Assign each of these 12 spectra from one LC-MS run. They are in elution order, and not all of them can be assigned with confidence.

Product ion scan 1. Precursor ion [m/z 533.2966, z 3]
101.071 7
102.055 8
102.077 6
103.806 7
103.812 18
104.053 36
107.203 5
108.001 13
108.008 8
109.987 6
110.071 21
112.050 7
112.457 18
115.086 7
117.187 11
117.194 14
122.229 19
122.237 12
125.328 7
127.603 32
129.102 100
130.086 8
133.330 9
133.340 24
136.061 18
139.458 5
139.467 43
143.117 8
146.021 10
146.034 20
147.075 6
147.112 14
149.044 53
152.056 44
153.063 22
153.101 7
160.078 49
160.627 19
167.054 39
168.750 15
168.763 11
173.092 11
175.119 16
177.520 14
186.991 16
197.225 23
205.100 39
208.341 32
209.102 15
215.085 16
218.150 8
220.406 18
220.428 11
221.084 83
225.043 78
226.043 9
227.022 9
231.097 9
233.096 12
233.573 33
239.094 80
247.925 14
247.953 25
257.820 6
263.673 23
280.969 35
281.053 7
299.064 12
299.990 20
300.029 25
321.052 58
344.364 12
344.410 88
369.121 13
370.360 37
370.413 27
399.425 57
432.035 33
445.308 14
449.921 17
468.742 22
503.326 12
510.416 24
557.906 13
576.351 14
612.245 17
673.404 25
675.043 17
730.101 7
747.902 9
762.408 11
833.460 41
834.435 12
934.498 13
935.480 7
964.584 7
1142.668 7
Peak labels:
y1	147.112
y2	218.150
y4	445.308
y5	576.351
y6	673.404
y1-H2O	129.102
y1-NH3	130.086
imm(E)	102.055
imm(M)	104.053
imm(H)	110.071
Proposed peptide: TKHAVTEASPMVKAK (prob. 90%)

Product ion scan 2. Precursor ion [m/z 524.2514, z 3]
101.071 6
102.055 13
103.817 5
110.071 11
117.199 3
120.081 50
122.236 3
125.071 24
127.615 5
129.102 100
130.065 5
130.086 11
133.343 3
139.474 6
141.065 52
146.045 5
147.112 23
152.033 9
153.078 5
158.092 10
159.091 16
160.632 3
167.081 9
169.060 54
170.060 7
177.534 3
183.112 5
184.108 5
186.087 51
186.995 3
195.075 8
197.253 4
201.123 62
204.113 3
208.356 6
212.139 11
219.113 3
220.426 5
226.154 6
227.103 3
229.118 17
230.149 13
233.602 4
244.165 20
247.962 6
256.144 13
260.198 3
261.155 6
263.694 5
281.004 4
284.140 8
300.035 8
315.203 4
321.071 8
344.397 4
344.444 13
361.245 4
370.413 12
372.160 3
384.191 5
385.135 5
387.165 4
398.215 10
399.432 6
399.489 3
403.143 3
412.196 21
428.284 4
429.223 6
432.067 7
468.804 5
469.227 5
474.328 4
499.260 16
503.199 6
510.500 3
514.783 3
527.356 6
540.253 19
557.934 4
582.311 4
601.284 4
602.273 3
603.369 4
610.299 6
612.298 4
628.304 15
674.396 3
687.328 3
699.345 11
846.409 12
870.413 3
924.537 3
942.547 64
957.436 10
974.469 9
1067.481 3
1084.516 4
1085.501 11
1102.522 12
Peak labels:
y1	147.112
y2	261.155
y3	398.215
y4	499.260
y5	628.304
y6	699.345
y7	846.409
y8	974.469
y9	1102.522
b2	186.087
b4	469.227
y1-H2O	129.102
y1-NH3	130.086
y5-H2O	610.299
y8-NH3	957.436
y9-H2O	1084.516
y9-NH3	1085.501
b2-NH3	169.060
a2	158.092
internal-PWQ	412.196
internal-PWQQ	540.253
internal-PWQQF	687.328
imm(Q)	101.071
imm(E)	102.055
imm(H)	110.071
imm(F)	120.081
imm(W)	159.091
Proposed peptide: ANPWQQFAETHNK (prob. 99%)
Apparently also in the isolation window: VEGDTKPELELTLK/3 at m/z 524.62, with b2 229.118, y2 260.198, y3 361.245, y4 474.328, y5 603.369, y8 942.547

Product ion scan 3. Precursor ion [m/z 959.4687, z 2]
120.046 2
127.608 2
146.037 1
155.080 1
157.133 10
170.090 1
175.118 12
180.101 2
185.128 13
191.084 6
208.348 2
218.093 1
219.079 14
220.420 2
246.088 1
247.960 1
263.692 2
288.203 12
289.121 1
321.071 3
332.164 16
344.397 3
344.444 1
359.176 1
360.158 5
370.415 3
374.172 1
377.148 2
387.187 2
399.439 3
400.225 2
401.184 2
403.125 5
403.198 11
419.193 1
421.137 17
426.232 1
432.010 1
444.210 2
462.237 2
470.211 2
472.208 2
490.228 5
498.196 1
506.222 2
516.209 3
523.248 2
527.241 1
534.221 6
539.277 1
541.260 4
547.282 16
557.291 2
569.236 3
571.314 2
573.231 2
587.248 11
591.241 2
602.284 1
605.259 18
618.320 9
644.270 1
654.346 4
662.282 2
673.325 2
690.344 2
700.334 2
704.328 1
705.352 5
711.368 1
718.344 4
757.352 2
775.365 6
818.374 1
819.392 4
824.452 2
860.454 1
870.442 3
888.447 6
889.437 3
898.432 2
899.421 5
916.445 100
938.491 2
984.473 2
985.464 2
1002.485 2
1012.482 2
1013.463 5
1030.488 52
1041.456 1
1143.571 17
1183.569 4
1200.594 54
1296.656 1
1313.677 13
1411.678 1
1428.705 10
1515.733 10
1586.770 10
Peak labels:
y1	175.118
y2	288.203
y5	547.282
y6	618.320
y7	705.352
y8	819.392
y9	916.445
y10	1030.488
y11	1143.571
y12	1200.594
y13	1313.677
y16	1586.770
b2	185.128
b3	332.164
b4	403.198
b5	490.228
b6	605.259
b7	718.344
b8	775.365
b9	888.447
b10	1002.485
y9-H2O	898.432
y9-NH3	899.421
y10-H2O	1012.482
y10-NH3	1013.463
y12-NH3	1183.569
y13-NH3	1296.656
b5-CH4SO	426.232
b6-CH4SO	541.260
b6-H2O	587.248
b7-CH4SO	654.346
b7-H2O	700.334
b8-CH4SO	711.368
b8-H2O	757.352
b9-CH4SO	824.452
b9-H2O	870.442
b10-CH4SO	938.491
b10-H2O	984.473
b10-NH3	985.464
a2	157.133
a5	462.237
a7	690.344
a9	860.454
internal-M[+15.9949]A-CO	191.084
internal-M[+15.9949]A	219.079
internal-ASDL	387.187
internal-IM[+15.9949]AS	419.193
internal-M[+15.9949]ASD	421.137
Proposed peptide: AIM[+15.9949]ASDLGLNPNSAGSDIR (prob. 99%)

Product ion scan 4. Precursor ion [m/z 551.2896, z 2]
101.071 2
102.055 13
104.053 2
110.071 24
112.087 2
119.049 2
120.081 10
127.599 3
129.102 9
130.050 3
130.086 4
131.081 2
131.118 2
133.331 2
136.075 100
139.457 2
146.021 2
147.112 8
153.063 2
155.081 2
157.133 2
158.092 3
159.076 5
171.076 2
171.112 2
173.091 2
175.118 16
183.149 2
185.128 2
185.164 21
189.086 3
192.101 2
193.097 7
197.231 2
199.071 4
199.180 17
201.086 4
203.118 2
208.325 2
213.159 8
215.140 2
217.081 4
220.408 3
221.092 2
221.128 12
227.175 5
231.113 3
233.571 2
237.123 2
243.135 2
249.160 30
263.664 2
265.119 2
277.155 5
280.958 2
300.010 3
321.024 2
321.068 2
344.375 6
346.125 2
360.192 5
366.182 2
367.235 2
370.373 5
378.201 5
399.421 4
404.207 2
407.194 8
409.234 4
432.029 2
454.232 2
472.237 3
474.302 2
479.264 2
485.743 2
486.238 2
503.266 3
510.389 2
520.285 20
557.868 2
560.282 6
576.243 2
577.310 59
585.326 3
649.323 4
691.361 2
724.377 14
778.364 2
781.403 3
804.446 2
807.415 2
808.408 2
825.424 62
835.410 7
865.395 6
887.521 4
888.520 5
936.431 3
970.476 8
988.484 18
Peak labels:
y1	175.118
y4	520.285
y5	577.310
y6	724.377
y7	825.424
y8	988.484
b2	277.155
b3	378.201
y1-NH3	158.092
y4-NH3	503.266
y5-NH3	560.282
y7-H2O	807.415
y7-NH3	808.408
y7-H2O(2+)	404.207
y8-H2O	970.476
y8-H2O(2+)	485.743
y8-NH3(2+)	486.238
b3-H2O	360.192
a2	249.160
internal-GP	155.081
internal-YT-CO	237.123
internal-YT	265.119
imm(R-NH3)	112.087
imm(F)	120.081
imm(Y)	136.075
Proposed peptide: IYTFGPTFR (prob. 99%)

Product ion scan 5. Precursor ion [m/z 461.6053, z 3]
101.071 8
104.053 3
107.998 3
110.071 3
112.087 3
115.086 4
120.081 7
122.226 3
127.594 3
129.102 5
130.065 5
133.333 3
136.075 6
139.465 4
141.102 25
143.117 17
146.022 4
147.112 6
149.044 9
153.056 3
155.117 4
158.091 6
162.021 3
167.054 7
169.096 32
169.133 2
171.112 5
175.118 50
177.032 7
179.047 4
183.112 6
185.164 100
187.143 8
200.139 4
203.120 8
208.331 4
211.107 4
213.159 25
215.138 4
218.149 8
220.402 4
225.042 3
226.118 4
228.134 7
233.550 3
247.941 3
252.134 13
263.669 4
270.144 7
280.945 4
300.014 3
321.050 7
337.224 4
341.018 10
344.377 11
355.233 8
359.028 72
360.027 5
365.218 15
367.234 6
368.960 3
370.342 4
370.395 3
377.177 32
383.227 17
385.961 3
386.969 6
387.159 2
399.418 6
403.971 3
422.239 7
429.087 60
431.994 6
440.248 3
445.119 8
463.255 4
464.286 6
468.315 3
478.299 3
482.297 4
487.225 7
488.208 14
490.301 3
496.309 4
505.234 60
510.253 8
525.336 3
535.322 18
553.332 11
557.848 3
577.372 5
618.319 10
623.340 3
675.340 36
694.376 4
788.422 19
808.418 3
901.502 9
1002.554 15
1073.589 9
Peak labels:
y1	175.118
y3	377.177
y4	505.234
y5	618.319
y6	675.340
y7	788.422
y8	901.502
y9	1002.554
y10	1073.589
b2	213.159
b5	482.297
y1-NH3	158.091
y4-H2O	487.225
y4-NH3	488.208
b5-H2O	464.286
b6-H2O	577.372
a2	185.164
internal-PAT-H2O	252.134
internal-PAT	270.144
internal-IPAT	383.227
internal-PATIL	496.309
internal-PATILG	553.332
imm(Q)	101.071
imm(R-NH3)	112.087
Proposed peptide: VIPATILGIQSDR (prob. 99%)

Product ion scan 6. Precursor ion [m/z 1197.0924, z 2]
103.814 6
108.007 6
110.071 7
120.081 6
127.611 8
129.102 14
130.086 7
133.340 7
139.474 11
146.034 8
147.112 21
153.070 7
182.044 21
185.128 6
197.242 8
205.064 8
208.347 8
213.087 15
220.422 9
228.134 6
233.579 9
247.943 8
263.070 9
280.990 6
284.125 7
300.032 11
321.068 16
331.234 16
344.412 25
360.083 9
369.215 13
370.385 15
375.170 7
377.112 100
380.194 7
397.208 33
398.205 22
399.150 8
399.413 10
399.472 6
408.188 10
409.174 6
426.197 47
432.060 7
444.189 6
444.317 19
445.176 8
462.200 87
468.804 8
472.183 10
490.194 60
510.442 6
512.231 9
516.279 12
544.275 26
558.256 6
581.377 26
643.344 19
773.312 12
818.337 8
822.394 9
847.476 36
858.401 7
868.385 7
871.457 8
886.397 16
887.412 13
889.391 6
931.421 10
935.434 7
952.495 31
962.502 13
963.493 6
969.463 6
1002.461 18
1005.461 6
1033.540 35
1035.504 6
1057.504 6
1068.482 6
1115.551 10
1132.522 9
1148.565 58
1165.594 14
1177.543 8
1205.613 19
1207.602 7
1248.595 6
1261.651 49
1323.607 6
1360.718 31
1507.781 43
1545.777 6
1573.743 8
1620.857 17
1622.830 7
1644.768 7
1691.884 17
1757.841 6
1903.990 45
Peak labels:
y1	147.112
y3	331.234
y4	444.317
y5	581.377
y7	847.476
y8	962.502
y9	1033.540
y10	1148.565
y11	1261.651
y12	1360.718
y13	1507.781
y14	1620.857
y15	1691.884
y17	1903.990
y17(2+)	952.495
b2	263.070
b4	377.112
b5	490.194
b8	773.312
b9	886.397
b11	1132.522
y1-H2O	129.102
y1-NH3	130.086
b5-CH4SO	426.197
b5-H2O	472.183
b9-CH4SO	822.394
b9-H2O	868.385
b10-CH4SO	969.463
a5	462.200
a9	858.401
internal-AL	185.128
internal-M[+15.9949]G	205.064
internal-PD	213.087
internal-GGL	228.134
internal-PDA	284.125
internal-M[+15.9949]GGL	375.170
internal-EHI	380.194
internal-LPDA	397.208
internal-PDALF	544.275
internal-PDALFV	643.344
imm(H)	110.071
imm(F)	120.081
Proposed peptide: DM[+15.9949]GGLPDALFVIDADHEHIAIK (prob. 99%)

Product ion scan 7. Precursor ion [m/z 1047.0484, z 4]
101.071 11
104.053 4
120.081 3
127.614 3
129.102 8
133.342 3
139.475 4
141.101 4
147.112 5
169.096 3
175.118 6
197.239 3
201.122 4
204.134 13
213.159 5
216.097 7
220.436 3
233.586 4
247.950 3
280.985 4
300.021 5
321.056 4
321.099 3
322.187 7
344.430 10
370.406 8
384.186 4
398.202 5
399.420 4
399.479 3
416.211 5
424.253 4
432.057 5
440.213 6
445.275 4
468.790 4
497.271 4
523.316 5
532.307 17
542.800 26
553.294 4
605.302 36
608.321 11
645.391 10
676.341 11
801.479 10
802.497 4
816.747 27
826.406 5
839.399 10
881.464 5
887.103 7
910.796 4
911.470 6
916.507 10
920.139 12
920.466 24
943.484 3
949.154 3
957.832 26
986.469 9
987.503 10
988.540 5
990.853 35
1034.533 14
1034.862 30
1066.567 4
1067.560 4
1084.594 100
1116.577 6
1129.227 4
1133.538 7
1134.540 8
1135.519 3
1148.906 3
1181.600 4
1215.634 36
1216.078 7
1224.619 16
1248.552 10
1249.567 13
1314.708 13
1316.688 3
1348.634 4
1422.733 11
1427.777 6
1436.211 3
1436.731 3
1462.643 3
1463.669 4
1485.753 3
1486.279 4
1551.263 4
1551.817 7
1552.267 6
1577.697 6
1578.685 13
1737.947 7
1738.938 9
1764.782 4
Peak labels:
y1	147.112
y2	204.134
y4	445.275
y5	532.307
y6	645.391
y8	801.479
y9	916.507
y11	1084.594
y11(2+)	542.800
y12	1215.634
y12(2+)	608.321
y13	1314.708
y14	1427.777
y17	1737.947
b13(2+)	826.406
b18(2+)	1116.577
b20(2+)	1224.619
b20(3+)	816.747
b22(3+)	887.103
b23(3+)	920.139
b24(3+)	957.832
b25(2+)	1485.753
b25(3+)	990.853
b26(3+)	1034.533
y1-H2O	129.102
y11-NH3	1067.560
internal-PA-CO	141.101
internal-PA	169.096
internal-VL	213.159
internal-SQ	216.097
internal-PNVL	424.253
internal-PADGV	440.213
internal-PADGVI	553.294
imm(Q)	101.071
imm(M)	104.053
imm(F)	120.081
b23(3+) isotope	920.466
b26(3+) isotope	1034.862
y17 isotope	1738.938
Proposed peptide: TFNEFFVRPLRDEVRPIDTDPNVLVMPADGVISQLGK (prob. 90%)
Apparently also in the isolation window: ISQSVDDVDFFYAPADFR/2 at m/z 1046.49, with y1 175.118, b2 201.122, y2 322.187, b4 416.211, y5 605.302, y6 676.341, y7 839.399, y8 986.469, y9 1133.538

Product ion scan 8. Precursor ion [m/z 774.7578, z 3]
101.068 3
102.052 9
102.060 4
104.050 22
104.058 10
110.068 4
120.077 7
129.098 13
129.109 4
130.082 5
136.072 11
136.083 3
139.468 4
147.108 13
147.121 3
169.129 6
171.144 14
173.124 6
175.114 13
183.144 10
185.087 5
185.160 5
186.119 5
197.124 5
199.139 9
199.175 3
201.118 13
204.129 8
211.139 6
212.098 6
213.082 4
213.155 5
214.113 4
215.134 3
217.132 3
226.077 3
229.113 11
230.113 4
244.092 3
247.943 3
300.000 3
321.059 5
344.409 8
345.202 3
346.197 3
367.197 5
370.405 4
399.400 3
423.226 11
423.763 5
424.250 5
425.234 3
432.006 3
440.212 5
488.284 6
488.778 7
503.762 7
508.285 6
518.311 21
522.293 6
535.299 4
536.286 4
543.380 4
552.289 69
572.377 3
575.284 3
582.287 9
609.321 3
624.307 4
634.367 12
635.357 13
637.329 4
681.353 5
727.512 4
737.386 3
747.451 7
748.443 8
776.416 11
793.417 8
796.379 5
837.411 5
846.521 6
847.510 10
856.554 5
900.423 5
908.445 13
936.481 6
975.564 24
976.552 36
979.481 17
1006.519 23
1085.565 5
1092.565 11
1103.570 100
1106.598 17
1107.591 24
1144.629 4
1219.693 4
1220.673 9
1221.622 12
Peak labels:
y3	367.197
y5	582.287
y6	681.353
y7	796.379
y9	1006.519
y9(2+)	503.762
y10	1103.570
y10(2+)	552.289
b5	535.299
b6	634.367
b7	747.451
b8	846.521
b8(2+)	423.763
b9	975.564
b9(2+)	488.284
b10	1106.598
b11	1219.693
y10-H2O	1085.565
internal-PPID	423.226
internal-PPIDV	522.293
internal-PPIDVS	609.321
Proposed peptide: LHNGLVIVEMLPPIDVSQYGK (prob. 99%)

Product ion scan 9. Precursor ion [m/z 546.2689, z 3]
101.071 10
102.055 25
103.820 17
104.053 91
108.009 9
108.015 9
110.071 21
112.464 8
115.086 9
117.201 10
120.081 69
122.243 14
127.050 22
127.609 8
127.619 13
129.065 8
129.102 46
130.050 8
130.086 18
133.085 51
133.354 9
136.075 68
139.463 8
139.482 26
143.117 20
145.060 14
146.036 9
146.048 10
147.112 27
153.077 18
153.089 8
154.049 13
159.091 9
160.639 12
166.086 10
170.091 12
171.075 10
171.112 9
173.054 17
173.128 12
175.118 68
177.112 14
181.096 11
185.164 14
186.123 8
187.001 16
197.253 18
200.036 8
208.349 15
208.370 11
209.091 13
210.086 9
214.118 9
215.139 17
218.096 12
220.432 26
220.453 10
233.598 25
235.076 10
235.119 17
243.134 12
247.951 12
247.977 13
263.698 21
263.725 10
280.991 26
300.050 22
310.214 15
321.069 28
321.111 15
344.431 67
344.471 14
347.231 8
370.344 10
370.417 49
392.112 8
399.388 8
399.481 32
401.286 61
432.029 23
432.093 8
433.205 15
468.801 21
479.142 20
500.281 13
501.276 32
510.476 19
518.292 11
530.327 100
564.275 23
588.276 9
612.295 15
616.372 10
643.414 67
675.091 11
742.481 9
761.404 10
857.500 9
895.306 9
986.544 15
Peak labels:
y1	175.118
y3	401.286
y4	530.327
y5	643.414
y6	742.481
y7	857.500
y8	986.544
b2	173.054
b8	895.306
a2	145.060
internal-M[+15.9949]ED	392.112
internal-SM[+15.9949]ED	479.142
imm(E)	102.055
imm(M)	104.053
Proposed peptide: GDMLSM[+15.9949]EDVLEILR (prob. 65%); else GDM[+15.9949]LSMEDVLEILR (prob. 30%)

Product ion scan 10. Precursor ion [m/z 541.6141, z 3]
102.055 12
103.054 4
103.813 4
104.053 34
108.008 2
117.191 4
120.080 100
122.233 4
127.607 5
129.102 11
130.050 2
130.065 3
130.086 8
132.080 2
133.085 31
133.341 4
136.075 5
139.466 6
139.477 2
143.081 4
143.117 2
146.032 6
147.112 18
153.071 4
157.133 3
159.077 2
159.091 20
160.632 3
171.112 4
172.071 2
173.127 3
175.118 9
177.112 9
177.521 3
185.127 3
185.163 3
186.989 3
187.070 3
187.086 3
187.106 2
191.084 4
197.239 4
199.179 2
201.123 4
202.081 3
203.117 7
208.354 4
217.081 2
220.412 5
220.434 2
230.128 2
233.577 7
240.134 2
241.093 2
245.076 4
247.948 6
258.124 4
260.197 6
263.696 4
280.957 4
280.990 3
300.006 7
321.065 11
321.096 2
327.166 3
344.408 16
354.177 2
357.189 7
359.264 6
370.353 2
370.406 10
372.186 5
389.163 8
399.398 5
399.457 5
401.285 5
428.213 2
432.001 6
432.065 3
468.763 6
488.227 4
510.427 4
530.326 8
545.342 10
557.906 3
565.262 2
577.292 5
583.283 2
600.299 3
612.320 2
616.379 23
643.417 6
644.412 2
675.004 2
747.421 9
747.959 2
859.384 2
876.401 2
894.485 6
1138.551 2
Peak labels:
y1	147.112
y2	260.197
y3	359.264
y4	545.342
y5	616.379
y6	747.421
y7	894.485
y9	1138.551
b2	171.112
b4	372.186
b6	600.299
b8	876.401
y1-H2O	129.102
y1-NH3	130.086
b4-H2O	354.177
b8-NH3	859.384
a2	143.117
internal-GN	172.071
internal-SL-CO	173.127
internal-SL	201.123
internal-NS	202.081
internal-DE-CO	217.081
internal-AW-CO	230.128
internal-DE	245.076
internal-AW	258.124
internal-AWV	357.189
internal-MAW	389.163
internal-MAWV	488.227
imm(E)	102.055
imm(M)	104.053
imm(F)	120.080
imm(W)	159.091
Proposed peptide: IGNSLDEFMAWVLK (prob. 99%)

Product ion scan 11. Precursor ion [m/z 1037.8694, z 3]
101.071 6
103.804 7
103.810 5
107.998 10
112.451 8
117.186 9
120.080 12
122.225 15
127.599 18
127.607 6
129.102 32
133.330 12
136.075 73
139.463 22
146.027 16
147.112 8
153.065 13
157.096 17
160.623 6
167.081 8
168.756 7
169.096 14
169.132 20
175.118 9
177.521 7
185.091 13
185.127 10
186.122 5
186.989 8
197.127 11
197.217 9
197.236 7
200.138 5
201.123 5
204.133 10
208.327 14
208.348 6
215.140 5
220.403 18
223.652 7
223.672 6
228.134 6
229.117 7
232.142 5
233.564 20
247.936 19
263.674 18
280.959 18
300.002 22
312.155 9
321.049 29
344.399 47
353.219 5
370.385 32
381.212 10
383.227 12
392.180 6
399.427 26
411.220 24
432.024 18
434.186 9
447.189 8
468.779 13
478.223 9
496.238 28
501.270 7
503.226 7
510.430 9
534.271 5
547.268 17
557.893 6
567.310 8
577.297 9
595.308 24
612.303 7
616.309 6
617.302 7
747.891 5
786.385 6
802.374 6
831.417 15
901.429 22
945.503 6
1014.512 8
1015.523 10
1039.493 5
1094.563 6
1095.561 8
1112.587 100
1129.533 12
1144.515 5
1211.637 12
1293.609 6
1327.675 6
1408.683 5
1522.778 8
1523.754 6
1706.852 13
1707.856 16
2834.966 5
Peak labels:
y1	147.112
y2	204.133
y4	434.186
y5	547.268
y8	831.417
y11	1112.587
b2	157.096
b5	503.226
b6	616.309
b8	802.374
y2-H2O	186.122
y11-NH3	1095.561
a2	129.102
internal-PVD	312.155
internal-PSPV	381.212
internal-IDY	392.180
internal-PVDV	411.220
internal-AM[+15.9949]LD	447.189
internal-PSPVD	496.238
internal-PSPVDV	595.308
imm(Q)	101.071
imm(Y)	136.075
Proposed peptide: GVQAM[+15.9949]LDAVIDYLPSPVDVPAINGILDDGK (prob. 90%)

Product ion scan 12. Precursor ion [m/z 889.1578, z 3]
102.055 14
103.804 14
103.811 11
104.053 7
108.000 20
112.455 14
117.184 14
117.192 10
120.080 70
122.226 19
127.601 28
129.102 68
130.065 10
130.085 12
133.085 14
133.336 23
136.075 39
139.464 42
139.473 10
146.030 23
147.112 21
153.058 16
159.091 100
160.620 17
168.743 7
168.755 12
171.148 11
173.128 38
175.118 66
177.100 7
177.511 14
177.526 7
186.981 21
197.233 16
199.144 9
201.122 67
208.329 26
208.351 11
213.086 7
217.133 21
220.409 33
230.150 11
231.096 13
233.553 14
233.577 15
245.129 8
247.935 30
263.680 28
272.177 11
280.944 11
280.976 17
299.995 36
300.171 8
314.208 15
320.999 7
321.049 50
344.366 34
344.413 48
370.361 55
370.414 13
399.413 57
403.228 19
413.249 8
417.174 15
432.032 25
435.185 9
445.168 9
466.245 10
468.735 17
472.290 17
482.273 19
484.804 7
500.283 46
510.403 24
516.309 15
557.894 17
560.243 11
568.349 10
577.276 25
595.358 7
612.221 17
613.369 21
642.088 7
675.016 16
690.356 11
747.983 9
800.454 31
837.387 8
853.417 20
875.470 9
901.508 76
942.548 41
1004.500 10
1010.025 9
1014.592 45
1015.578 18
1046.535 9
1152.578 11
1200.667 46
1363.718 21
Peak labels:
y1	175.118
y3	403.228
y4	516.309
y7	800.454
y8	901.508
y9	1014.592
y10	1200.667
y11	1363.718
b2	201.122
b3	314.208
b4	500.283
b5	613.369
b4-H2O	482.273
b5-H2O	595.358
a2	173.128
a4	472.290
internal-LLW	413.249
internal-PFFGQ	577.276
internal-PFFGQL	690.356
imm(F)	120.080
imm(Y)	136.075
imm(W)	159.091
Proposed peptide: SLLWIPFFGQLYWLTGNLLIDR (prob. 99%)

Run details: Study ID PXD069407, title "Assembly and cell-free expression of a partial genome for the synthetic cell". Sample conditions: material: cell-free expression reaction (PURE system); time: 16 h at 37 °C; extract: tryptic digest. The protease here was trypsin. Data acquired on Q Exactive.